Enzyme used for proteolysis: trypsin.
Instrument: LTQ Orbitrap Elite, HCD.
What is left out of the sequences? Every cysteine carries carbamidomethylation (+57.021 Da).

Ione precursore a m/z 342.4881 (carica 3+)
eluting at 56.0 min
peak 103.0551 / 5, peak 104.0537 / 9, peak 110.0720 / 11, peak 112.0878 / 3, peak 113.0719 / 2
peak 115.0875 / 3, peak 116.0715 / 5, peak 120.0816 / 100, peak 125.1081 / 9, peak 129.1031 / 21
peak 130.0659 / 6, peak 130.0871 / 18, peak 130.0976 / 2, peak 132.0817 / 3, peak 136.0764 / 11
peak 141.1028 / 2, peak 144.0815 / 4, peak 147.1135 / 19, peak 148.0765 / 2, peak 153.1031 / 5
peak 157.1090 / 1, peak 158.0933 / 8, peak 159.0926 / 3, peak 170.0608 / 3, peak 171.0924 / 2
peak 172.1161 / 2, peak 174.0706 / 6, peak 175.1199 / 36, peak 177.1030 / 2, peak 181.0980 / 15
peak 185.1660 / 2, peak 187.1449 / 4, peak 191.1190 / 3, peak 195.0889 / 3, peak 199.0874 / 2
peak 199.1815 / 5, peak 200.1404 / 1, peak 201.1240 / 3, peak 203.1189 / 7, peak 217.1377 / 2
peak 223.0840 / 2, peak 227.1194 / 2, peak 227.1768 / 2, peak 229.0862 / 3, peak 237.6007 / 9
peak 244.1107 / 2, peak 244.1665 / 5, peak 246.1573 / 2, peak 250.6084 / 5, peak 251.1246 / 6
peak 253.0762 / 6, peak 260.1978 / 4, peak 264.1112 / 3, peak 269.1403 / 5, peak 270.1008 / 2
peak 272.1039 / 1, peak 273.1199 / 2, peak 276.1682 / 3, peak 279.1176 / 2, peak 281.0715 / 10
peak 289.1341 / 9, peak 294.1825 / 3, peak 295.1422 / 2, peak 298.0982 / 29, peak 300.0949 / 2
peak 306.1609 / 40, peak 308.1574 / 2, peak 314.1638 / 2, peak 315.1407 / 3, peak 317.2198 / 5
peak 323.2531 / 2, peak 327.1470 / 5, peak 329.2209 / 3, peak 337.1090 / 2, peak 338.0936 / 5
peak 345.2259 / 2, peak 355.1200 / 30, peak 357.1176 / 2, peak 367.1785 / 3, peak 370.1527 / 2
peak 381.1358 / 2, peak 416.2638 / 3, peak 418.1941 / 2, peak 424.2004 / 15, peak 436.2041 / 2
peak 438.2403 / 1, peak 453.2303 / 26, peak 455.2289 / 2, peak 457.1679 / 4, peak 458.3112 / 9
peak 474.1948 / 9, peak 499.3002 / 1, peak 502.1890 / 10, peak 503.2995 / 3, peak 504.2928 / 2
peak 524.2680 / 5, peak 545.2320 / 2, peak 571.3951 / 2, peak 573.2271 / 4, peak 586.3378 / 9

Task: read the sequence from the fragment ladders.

The neutral mass is 1024.442 Da for the 3+ precursor at m/z 342.4881.

y-ion series, C-terminus onward, starting at 19.018 (water plus a proton):
y1 175.1199: +156.1021 = R
y2 306.1609: +131.0410 = M
y3 453.2303: +147.0694 = F
y4 524.2680: +71.0377 = A
Last y ion to MH+: 501.18 = an unread stretch

b ions read from the N-terminal end; the starting point is a proton (1.007):
b2 298.0982: +297.0909 = maybe C(+57.02) + H; order not shown
b3 355.1200: +57.0218 = G
b4 502.1890: +147.0690 = F
b5 573.2271: +71.0381 = A
From the last b ion to the whole peptide (MH+, less water): 434.21 = an unread stretch

Sequence with mass gaps: <297.0909>GFAFMR.

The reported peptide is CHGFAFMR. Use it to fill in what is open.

- C[Carbamidomethyl]H: calculated 297.090, observed 297.0909
Its calculated mass is 1024.437 Da, and the precursor gives 1024.442.

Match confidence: high
Fragment assignments: 104.0537 immonium M; 110.0720 immonium H; 112.0878 immonium R-NH3; 120.0816 immonium F; 157.1090 y1-H2O; 158.0933 y1-NH3; 175.1199 y1; 195.0889 int. HG; 227.1194 y3++; 251.1246 int. FM-CO; 270.1008 a2; 279.1176 int. FM; 289.1341 y2-NH3; 298.0982 b2; 306.1609 y2; 337.1090 b3-H2O; 355.1200 b3; 436.2041 y3-NH3; 453.2303 y3; 474.1948 a4; 502.1890 b4; 524.2680 y4; 545.2320 a5; 573.2271 b5